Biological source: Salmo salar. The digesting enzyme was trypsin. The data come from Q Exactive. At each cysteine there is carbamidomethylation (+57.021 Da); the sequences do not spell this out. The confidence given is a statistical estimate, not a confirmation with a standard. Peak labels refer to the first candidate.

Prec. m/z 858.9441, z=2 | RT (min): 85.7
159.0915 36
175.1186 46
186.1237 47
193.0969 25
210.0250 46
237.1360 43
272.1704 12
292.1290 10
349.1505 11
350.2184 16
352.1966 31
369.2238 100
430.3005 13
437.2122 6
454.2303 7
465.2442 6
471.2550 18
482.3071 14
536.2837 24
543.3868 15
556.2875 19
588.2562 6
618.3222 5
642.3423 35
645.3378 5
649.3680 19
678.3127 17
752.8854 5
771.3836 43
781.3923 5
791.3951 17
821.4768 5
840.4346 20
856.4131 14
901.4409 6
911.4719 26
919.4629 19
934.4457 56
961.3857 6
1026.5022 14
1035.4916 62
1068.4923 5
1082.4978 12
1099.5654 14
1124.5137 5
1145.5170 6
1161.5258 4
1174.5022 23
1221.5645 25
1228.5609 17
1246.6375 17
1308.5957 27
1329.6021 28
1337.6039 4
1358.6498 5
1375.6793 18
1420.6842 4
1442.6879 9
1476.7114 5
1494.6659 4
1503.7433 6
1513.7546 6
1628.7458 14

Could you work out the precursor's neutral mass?
Taking the proton mass 1.00728 off the m/z and then multiplying by 2 gives 1715.874 Da.

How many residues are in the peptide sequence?
A total of 14 residues.

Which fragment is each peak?
430.30 y4; 543.39 y5; 821.48 y7; 1099.57 y9; 1246.64 y10; 1375.68 y11; 471.26 b4; 618.32 b5; 781.39 b6; 1174.50 b9; 454.23 b4-NH3; 186.12 a2

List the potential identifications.
NVKEFYDYDIALVK, 99%
Further peaks fit a co-eluting peptide: KFTGDEIQYGQSWTYECLPPR (3+, m/z 859.07): 175.12 y1; 272.17 y2; 369.22 y3; 482.31 y4; 642.34 y5; 678.31 b6; 771.38 y6; 791.40 b7; 934.45 y7; 1035.49 y8; 1221.56 y9; 1308.60 y10